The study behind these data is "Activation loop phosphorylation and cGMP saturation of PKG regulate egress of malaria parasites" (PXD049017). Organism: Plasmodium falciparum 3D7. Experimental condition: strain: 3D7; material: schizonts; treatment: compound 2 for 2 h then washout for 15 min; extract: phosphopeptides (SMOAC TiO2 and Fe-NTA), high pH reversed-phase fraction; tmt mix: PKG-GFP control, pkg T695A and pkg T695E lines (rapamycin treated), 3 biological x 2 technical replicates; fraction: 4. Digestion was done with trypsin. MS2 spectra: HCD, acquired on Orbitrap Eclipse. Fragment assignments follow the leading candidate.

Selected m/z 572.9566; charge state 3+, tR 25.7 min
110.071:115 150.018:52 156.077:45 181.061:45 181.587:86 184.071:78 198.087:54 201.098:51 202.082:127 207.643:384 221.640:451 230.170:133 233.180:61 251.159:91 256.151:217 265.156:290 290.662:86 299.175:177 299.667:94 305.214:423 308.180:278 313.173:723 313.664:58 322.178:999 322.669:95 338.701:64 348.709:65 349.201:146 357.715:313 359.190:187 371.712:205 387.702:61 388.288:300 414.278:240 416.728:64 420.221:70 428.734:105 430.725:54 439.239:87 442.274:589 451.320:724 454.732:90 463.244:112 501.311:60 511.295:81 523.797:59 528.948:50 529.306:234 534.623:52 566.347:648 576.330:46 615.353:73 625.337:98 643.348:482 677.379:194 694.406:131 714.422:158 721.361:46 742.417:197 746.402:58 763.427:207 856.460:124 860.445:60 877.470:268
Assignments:
  451.320 y1 +K(+304.21)
  566.347 y2 +D
  694.406 y3 +Q
  442.274 b1 +(+304.21)-H
  221.640 b1++
  529.306 b2 +S
  265.156 b2++
  643.348 b3 +N
  322.178 b3++
  742.417 b4 +V
  371.712 b4++
  856.460 b5 +N
  428.734 b5++
  677.379 y3-NH3
  338.701 y3-H2O++
  763.427 y4-H3PO4
  877.470 y5-H3PO4
  439.239 y5-H3PO4++
  511.295 b2-H2O
  256.151 b2-H2O++
  625.337 b3-H2O
  313.173 b3-H2O++
  313.664 b3-NH3++
  420.221 b5-NH3++
  463.244 b6-H3PO4++
  414.278 a1
  501.311 a2
  615.353 a3
  714.422 a4
  184.071 internal SN-H2O
  202.082 internal SN
  110.071 immonium H
  305.214 cleaved tag
Plausible peptides:
1. (+304.21)-HSNVNS(+79.97)QDK(+304.21) (very strong)
Modifications: a TMTpro tag on the N-terminus, phosphorylation on S6 and a TMTpro tag on K9; Precursor error: -0.5 ppm; Bond coverage: 8 of 8; From protein: Oxidation resistance protein 1 (PF3D7_0919800, Q8I2V5); Protein positions: 866-874; Taxon: Plasmodium falciparum; Measured neutral mass: 1715.848 Da; Specificity: one end was not made by the enzyme